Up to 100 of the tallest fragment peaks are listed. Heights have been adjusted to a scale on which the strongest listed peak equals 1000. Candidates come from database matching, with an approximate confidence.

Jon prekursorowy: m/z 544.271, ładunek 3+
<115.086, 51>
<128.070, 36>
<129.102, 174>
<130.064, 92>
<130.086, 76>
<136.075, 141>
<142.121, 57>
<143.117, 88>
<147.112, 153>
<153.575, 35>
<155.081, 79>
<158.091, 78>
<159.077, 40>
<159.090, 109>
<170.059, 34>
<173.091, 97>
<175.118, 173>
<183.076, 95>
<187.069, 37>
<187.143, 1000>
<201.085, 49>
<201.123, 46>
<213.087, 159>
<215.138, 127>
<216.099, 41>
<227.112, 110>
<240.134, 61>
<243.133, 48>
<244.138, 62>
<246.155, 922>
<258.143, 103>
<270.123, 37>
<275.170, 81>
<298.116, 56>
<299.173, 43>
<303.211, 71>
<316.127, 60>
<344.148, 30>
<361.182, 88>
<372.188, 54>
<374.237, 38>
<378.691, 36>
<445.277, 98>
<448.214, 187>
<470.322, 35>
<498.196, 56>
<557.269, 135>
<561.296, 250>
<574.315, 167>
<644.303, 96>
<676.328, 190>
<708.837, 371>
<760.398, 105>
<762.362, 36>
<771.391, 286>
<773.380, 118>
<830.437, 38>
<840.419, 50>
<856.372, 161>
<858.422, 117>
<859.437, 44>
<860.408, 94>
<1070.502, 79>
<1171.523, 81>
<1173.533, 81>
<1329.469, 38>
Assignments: y1-NH3 = 158.091 | int DA-CO = 159.077 | y1 = 175.118 | int DA = 187.069 | a2 = 187.143 | int IS = 201.123 | int PD = 213.087 | b2 = 215.138 | y4-NH3^2 = 216.099 | int SR = 244.138 | y2 = 246.155 | y3 = 361.182 | y4 = 448.214 | y5 = 561.296 | y6 = 676.328 | y13^2 = 708.837 | b7 = 771.391 | y7 = 773.380 | a8 = 830.437 | b8-H2O = 840.419 | b8 = 858.422 | y8 = 860.408 | b10 = 1070.502 | y11 = 1173.533
Call: TISRPTDSPDISDAR (secure, 99%)
Molecular formula: C66H111N21O27 | Calculated monoisotopic mass: 1629.7958 Da | Intensity explained: 59% | Bond coverage: 10 of 14 | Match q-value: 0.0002 | Protein match: Nitroreductase domain-containing protein (NITMOv2_2442, A0A0K2GD22) | Order not shown by the fragments: T1-I2, S3-R4, P5-D7
Looks chimeric with: EAEWEAVQK, charge 2, m/z 545.26; its peaks: y1 = 147.112 | b2 = 201.085 | y2 = 275.170 | y3 = 374.237 | y4 = 445.277 | y5 = 574.315 | y6 = 760.398

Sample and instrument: Organism: Nitrospira moscoviensis. The sample: run type: fraction series; strain: M-1; genome: NZ_CP011801.1; material: cells; medium: NOB mineral salts medium with nitrite; setting: membrane bioreactor, steady state; extract: soluble protein fraction, high pH reversed-phase fractionated; fraction: high pH fraction 2. Digested with trypsin. Spectrometer: Q Exactive.